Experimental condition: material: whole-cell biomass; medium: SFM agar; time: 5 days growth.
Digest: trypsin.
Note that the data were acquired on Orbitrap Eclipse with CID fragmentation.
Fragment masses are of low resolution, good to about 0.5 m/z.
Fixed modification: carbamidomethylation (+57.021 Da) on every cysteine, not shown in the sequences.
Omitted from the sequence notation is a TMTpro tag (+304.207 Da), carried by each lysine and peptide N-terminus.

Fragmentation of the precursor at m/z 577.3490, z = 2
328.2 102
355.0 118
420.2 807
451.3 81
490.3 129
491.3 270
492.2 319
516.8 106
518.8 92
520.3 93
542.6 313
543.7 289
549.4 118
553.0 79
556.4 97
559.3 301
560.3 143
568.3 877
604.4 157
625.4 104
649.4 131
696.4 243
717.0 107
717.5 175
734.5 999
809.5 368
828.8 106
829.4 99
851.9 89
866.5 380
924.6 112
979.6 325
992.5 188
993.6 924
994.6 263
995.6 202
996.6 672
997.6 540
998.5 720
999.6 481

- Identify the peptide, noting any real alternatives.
  DYLLGIR (confidence 99%)

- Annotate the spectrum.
  734.5 = y6, 568.3 = p-H2O++, 420.2 = b1, 866.5 = b5, 809.5 = b4, 979.6 = b6, 696.4 = b3, 328.2 = y3-NH3

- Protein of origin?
  Transcriptional regulator, AraC family (KY5_1981c, A0A291Q5L0), residues 214 to 220 (not unique: other genes encoding it, 1).